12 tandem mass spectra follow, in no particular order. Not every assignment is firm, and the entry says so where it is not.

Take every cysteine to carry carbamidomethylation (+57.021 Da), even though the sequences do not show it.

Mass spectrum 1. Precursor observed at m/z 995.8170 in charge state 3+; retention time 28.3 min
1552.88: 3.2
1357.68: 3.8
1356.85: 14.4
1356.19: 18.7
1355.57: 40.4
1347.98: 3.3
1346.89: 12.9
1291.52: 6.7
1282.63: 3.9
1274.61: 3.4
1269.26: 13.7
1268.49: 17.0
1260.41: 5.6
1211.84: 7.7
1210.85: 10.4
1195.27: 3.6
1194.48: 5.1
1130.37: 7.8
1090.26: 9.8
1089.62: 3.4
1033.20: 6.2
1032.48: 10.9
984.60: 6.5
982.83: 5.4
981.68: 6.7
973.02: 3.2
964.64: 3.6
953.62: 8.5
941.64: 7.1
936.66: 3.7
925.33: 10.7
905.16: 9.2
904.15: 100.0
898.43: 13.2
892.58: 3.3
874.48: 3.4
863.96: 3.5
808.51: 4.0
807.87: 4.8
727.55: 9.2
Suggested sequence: unidentified

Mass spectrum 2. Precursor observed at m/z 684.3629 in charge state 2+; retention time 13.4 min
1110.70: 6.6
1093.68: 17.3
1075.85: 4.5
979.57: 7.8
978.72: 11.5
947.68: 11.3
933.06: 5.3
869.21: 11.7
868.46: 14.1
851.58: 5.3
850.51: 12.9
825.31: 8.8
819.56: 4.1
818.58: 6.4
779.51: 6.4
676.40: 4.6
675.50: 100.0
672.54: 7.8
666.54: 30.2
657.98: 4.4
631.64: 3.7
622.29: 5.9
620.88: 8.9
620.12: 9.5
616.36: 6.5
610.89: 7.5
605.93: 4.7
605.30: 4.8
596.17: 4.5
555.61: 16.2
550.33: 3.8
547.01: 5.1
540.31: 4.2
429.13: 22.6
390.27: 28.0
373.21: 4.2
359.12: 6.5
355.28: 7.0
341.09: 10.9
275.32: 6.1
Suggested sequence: ASVYEKTAKN[Deamidated]GAK
Confidence: 98%
Next best: none close
Elemental formula: C59H98N16O21 | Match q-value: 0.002
Labelled peaks: y3 275.32, y4 390.27, y8 818.58, y9 947.68, y10 1110.70, b5 550.33, b7 779.51, b8 850.51, b9 978.72, b10 1093.68, y4-NH3 373.21, y7-H2O 672.54, precursor-H2O++ 675.50, y8 isotope 819.56, b8 isotope 851.58, b9 isotope 979.57

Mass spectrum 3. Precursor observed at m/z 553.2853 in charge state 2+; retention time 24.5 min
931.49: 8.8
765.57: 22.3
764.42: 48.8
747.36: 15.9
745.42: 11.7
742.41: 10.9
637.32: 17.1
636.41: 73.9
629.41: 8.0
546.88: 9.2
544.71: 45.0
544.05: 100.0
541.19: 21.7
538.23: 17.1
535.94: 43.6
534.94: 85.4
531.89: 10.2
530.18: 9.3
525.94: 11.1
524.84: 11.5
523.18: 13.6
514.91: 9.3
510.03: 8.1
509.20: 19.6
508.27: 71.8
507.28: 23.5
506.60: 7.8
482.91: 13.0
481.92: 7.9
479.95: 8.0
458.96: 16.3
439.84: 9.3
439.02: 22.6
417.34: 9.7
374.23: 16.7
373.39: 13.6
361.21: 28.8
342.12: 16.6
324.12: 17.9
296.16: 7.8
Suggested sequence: unknown

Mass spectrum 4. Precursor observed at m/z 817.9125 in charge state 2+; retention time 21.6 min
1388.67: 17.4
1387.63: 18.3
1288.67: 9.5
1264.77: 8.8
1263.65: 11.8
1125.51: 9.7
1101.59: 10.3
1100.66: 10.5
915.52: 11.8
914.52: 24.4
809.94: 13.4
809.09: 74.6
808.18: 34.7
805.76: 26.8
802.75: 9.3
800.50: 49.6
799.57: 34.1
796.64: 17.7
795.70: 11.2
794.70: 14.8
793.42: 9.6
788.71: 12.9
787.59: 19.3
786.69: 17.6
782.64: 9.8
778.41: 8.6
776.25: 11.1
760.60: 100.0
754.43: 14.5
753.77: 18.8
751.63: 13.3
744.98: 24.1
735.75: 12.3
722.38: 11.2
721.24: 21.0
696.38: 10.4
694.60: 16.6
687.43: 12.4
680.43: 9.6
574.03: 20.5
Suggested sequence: N[Deamidated]GAKYADRTFYVTK
Confidence: 95%
Next best: none close
Elemental formula: C74H111N19O23 | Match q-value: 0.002
Labelled peaks: y7 914.52, y9 1100.66, y10 1263.65, y11++ 696.38, y13++ 760.60, b7 721.24, b10 1125.51, b11 1288.67, b12 1387.63, b13++ 744.98, precursor-H2O++ 809.09, b7 isotope 722.38, y7 isotope 915.52, y10 isotope 1264.77, b12 isotope 1388.67

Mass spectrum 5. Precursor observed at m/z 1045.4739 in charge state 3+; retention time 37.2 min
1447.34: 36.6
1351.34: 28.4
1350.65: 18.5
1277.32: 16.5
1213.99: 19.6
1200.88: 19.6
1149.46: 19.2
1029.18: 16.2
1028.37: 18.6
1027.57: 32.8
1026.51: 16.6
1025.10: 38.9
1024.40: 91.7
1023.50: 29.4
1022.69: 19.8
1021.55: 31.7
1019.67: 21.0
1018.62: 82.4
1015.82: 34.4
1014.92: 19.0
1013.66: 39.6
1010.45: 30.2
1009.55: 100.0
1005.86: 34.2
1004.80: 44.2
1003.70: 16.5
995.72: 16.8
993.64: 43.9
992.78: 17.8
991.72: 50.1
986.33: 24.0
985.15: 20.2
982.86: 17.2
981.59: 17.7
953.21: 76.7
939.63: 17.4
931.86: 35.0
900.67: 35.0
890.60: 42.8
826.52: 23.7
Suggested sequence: YN[Deamidated]GVFQECCQAEDKGACLLPKIETM[Oxidation]R
Confidence: 40%
Next best: YNGVFQECCQ[Deamidated]AEDKGACLLPKIETM[Oxidation]R (prob. 5%)
Positional isomers that this scan does not fully resolve.
Labelled peaks under the best match: y7 890.60, y8 1003.70, y21++ 1277.32, y22++ 1350.65

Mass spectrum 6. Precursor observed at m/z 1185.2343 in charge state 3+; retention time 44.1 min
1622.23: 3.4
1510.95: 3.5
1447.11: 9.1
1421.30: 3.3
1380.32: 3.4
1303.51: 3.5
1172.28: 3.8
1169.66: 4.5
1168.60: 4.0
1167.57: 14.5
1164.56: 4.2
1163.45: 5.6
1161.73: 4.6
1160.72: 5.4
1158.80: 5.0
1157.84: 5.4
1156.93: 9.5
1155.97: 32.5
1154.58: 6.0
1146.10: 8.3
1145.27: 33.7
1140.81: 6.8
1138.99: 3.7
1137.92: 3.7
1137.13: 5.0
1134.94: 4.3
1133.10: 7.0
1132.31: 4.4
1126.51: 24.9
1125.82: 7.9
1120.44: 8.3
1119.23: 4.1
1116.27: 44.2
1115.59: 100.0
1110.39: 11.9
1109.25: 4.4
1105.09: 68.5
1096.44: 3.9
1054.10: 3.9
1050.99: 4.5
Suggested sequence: unknown

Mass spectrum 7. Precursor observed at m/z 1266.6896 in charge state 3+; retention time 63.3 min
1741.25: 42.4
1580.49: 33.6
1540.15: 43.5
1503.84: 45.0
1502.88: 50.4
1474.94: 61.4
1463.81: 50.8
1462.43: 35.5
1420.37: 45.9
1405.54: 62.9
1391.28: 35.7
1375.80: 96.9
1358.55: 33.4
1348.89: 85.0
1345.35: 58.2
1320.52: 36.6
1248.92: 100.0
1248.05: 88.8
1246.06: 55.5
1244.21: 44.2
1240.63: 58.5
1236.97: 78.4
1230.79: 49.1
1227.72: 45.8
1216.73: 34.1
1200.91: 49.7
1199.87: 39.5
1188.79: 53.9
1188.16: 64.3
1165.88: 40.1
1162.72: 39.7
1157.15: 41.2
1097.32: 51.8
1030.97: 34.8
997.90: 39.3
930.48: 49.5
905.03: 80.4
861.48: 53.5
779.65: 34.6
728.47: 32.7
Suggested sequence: VLVTLLHQLNDEVETGLTSLCIGGGQAIAAVVSKYK selected as M+1
Confidence: 50%
Next best: none close
Labelled peaks: y14 1348.89, b12 1375.80, b13 1474.94

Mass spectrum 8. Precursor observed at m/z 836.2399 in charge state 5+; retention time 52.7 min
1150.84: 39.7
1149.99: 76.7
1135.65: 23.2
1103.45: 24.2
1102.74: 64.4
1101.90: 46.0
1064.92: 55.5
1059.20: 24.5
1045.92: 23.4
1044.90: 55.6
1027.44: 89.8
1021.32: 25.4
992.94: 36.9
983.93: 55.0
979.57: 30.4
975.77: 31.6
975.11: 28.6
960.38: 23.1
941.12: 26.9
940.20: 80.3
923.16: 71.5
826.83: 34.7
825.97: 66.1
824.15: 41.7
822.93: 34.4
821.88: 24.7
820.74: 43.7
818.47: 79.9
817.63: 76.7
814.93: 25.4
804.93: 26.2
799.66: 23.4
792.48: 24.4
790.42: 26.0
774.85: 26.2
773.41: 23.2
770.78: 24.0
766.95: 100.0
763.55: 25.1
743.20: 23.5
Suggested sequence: AHGNETYVLLNNTSHNIPLGWFNVKDLNVQNLGKEVK selected as M+1
Confidence: 80%
Next best: none close
Labelled peaks: y13++ 743.20, y14++ 792.48, y20++ 1149.99, y20+++ 766.95, b7 773.41, b17++ 940.20, y18++ or b19++ 1044.90

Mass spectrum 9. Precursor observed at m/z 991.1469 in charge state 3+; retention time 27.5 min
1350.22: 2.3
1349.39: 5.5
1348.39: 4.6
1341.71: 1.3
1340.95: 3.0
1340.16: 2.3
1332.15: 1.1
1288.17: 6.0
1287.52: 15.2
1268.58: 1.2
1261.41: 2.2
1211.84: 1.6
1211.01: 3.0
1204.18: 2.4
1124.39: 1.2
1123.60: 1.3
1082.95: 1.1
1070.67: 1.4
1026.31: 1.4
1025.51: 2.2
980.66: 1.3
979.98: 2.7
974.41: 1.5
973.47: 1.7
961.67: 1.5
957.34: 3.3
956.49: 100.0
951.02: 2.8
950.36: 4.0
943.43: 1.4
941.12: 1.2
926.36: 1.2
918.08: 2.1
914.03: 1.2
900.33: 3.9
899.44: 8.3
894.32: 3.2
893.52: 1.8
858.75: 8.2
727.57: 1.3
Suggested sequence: none found

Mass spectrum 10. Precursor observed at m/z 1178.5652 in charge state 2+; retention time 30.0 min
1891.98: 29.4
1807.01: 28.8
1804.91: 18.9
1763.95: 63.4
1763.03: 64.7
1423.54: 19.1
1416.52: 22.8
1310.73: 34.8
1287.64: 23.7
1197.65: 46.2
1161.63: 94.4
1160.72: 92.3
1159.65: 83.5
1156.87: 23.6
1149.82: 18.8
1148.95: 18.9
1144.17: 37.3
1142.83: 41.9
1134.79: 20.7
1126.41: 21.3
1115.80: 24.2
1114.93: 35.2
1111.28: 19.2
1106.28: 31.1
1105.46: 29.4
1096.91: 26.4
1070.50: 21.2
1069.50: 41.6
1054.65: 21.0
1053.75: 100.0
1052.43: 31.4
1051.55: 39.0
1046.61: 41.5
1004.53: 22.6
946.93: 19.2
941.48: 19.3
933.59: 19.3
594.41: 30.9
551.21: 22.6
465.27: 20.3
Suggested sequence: HLVDEPQNLIKQNCDQ[Deamidated]FEK
Confidence: 50%
Next best: HLVDEPQNLIKQN[Deamidated]CDQFEK (prob. 30%); HLVDEPQNLIKQ[Deamidated]NCDQFEK (prob. 10%)
Positional isomers that this scan does not fully resolve.
Labelled peaks under the best match: y7 941.48, y8 1069.50, y9 1197.65, y10 1310.73, y14 1763.03, y15 1891.98, y15++ 946.93, y17++ 1053.75, b4 465.27, b5 594.41, b8 933.59, b9 1046.61, b10 1159.65, b11 1287.64, b15 1804.91, y8 isotope 1070.50, y14 isotope 1763.95

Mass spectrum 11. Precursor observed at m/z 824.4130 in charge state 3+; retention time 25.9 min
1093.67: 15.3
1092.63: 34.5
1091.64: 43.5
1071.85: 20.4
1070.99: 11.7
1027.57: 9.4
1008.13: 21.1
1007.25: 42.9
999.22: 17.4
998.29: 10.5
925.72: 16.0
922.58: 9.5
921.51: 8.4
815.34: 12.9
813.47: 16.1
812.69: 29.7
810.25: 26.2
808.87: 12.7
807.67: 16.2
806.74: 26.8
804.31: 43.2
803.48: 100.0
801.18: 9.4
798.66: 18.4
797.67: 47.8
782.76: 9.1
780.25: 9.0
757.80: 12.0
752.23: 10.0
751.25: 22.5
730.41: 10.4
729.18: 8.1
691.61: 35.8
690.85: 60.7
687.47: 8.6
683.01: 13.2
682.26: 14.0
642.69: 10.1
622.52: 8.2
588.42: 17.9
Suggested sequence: TTQKYTVNKSNN[Deamidated]GLSM[Oxidation]VPWGTK
Confidence: 75%
Next best: TTQKYTVN[Deamidated]KSNNGLSM[Oxidation]VPWGTK (prob. 5%)
Positional isomers that this scan does not fully resolve.
Labelled peaks under the best match: y5 588.42, y6 687.47, y8 921.51, y10 1091.64, y17++ 925.72, y18++ 1007.25, y19++ 1070.99, b12++ 690.85, y10 isotope 1092.63

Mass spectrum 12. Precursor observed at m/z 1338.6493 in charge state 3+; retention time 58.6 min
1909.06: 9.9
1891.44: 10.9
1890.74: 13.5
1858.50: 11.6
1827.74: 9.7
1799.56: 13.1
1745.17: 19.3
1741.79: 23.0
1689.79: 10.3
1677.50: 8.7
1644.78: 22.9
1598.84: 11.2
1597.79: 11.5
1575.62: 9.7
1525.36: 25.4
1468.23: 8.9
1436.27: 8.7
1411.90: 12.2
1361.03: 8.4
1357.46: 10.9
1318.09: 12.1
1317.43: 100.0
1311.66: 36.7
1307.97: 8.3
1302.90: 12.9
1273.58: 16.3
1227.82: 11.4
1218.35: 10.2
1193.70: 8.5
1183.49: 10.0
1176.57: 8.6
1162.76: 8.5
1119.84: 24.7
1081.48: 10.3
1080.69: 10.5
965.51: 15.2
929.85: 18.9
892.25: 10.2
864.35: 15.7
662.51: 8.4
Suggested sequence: M[Oxidation]NVGIKGFGAYAPEKIIDNAYFEQFLDTSDEWISK selected as M+1
Confidence: 75%
Next best: M[Oxidation]N[Deamidated]VGIKGFGAYAPEKIIDNAYFEQFLDTSDEWISK (prob. 10%)
Labelled peaks under the best match: y5 662.51, y7 864.35, y8 965.51, y9 1080.69, y10 1193.70, y13 1597.79, y30++ 1741.79, b33++ 1890.74, y10-NH3 1176.57, b28++ or y27++ 1575.62, y13 isotope 1598.84

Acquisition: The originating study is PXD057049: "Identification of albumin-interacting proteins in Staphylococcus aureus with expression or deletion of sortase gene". Species: Staphylococcus aureus. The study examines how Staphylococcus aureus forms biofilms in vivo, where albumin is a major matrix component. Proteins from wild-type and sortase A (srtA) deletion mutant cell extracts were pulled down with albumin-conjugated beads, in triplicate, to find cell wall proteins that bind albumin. Sample conditions: genotype: wild type; treatment: albumin bait; extract: albumin pull-down. The protease here was trypsin. Data were collected with CID fragmentation on LTQ Orbitrap Elite. Expect fragment mass errors of up to 0.5 m/z.